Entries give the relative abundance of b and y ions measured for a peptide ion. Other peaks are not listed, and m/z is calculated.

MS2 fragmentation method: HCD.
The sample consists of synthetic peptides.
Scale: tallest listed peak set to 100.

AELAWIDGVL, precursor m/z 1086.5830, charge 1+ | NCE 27
201.087 (3) b2; 314.171 (24) b3; 385.208 (53) b4
403.219 (2) y4; 516.303 (9) y5; 571.287 (100) b5
684.372 (52) b6; 702.382 (19) y6; 773.419 (3) y7
799.398 (16) b7; 856.420 (23) b8; 886.503 (2) y8
955.488 (54) b9

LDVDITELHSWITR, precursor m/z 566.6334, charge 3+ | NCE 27
175.119 (5) y1; 229.118 (54) b2; 276.167 (3) y2
328.187 (8) b3; 389.251 (4) y3; 400.214 (6) y6 2+
443.214 (10) b4; 456.756 (5) y7 2+; 521.277 (8) y8 2+
556.298 (2) b5; 571.801 (58) y9 2+; 575.330 (6) y4
628.343 (39) y10 2+; 662.362 (19) y5; 685.857 (94) y11 2+
735.391 (100) y12 2+; 792.904 (71) y13 2+; 799.421 (25) y6
912.505 (8) y7; 1041.548 (7) y8; 1142.595 (9) y9

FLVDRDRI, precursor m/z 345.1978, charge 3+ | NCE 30
261.160 (4) b2; 280.169 (100) y4 2+; 288.203 (7) y2
337.683 (16) y5 2+; 387.217 (70) y6 2+; 403.230 (1) y3
443.759 (67) y7 2+; 674.358 (3) y5

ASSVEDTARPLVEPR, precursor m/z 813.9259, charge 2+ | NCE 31
175.119 (10) y1; 272.172 (100) y2; 401.214 (2) y3
469.283 (1) y8 2+; 519.806 (30) y9 2+; 577.320 (8) y10 2+
710.420 (15) y6; 734.891 (1) y13 2+; 778.407 (1) y14 2+
917.432 (7) b9; 1226.638 (5) b12; 1355.680 (49) b13
1452.733 (1) b14

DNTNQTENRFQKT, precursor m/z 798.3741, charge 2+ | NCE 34
120.066 (3) y1; 230.077 (100) b2; 248.160 (72) y2
331.125 (38) b3; 376.219 (6) y3; 445.168 (18) b4
512.265 (2) y8 2+; 523.287 (8) y4; 573.226 (18) b5
576.294 (5) y9 2+; 610.768 (3) b10 2+; 633.315 (20) y10 2+
674.274 (4) b6; 679.389 (16) y5; 683.839 (22) y11 2+
738.845 (5) b12 2+; 740.861 (17) y12 2+; 793.432 (40) y6
922.474 (36) y7; 1023.522 (69) y8; 1073.461 (14) b9
1151.580 (24) y9; 1220.529 (11) b10; 1265.623 (21) y10
1348.588 (17) b11; 1366.671 (5) y11

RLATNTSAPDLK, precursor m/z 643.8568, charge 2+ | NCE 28
147.113 (18) y1; 260.197 (53) y2; 472.277 (27) y4
543.314 (2) y5; 657.368 (4) b6; 744.400 (4) b7
815.437 (51) b8; 1027.517 (100) b10; 1130.605 (2) y11
1140.601 (22) b11

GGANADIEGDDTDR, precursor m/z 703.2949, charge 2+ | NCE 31
175.119 (17) y1; 186.087 (30) b3; 300.130 (17) b4
371.167 (17) b5; 391.194 (16) y3; 486.194 (11) b6
506.221 (16) y4; 599.278 (6) b7; 610.755 (3) y11 2+
621.247 (8) y5; 678.269 (61) y6; 807.312 (100) y7
920.396 (53) y8; 1035.422 (77) y9; 1106.460 (31) y10
1220.503 (6) y11

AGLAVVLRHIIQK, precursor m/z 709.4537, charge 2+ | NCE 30
147.113 (34) y1; 242.150 (49) b3; 275.171 (57) y2
313.187 (48) b4; 388.255 (41) y3; 412.255 (30) b5
459.288 (28) b9 2+; 501.340 (5) y4; 503.830 (5) y8 2+
511.324 (6) b6; 515.830 (46) b10 2+; 553.364 (17) y9 2+
572.372 (41) b11 2+; 588.882 (30) y10 2+; 636.401 (100) b12 2+
638.398 (15) y5; 645.424 (31) y11 2+; 673.935 (15) y12 2+
780.509 (20) b8; 794.500 (25) y6; 907.584 (42) y7
917.568 (26) b9; 1006.652 (56) y8; 1030.652 (63) b10
1105.720 (27) y9; 1143.736 (81) b11; 1176.758 (20) y10
1271.795 (7) b12

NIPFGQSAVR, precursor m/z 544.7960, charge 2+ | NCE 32
175.119 (7) y1; 228.134 (7) b2; 274.187 (1) y2
431.233 (49) y8 2+; 432.257 (4) y4; 560.315 (3) y5
617.337 (40) y6; 764.405 (31) y7; 861.458 (100) y8

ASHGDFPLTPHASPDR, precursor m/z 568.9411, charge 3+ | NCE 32
159.076 (3) b2; 175.119 (36) y1; 296.135 (17) b3
341.667 (52) y6 2+; 353.157 (5) b4; 356.656 (23) b7 2+
387.199 (11) y3; 390.193 (80) y7 2+; 413.198 (2) b8 2+
440.717 (10) y8 2+; 463.722 (4) b9 2+; 468.184 (13) b5
474.231 (28) y4; 497.259 (2) y9 2+; 545.268 (76) y5
545.786 (29) y10 2+; 580.778 (6) b11 2+; 615.252 (42) b6
619.320 (13) y11 2+; 676.833 (3) y12 2+; 682.327 (30) y6
705.344 (17) y13 2+; 708.339 (6) b14 2+; 712.305 (4) b7
773.873 (2) y14 2+; 779.379 (100) y7; 825.389 (16) b8
880.427 (19) y8; 926.437 (8) b9; 993.511 (5) y9
1090.564 (9) y10

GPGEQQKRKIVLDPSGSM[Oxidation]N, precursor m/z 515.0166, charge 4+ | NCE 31
133.061 (100) y1; 155.081 (15) b2; 212.103 (3) b3
280.096 (12) y2; 341.146 (4) b4; 367.128 (3) y3
407.907 (2) b11 3+; 424.150 (1) y4; 445.602 (7) b12 3+
483.944 (50) b13 3+; 505.281 (2) b9 2+; 511.182 (2) y5
516.295 (11) b14 3+; 545.306 (15) b15 3+; 561.823 (5) b10 2+
564.313 (23) b16 3+; 572.974 (2) y15 3+; 593.323 (29) b17 3+
608.234 (9) y6; 611.357 (14) b11 2+; 642.335 (4) b18 3+
667.899 (25) b12 2+; 725.412 (89) b13 2+; 773.939 (3) b14 2+
817.455 (7) b15 2+; 845.965 (24) b16 2+; 889.481 (19) b17 2+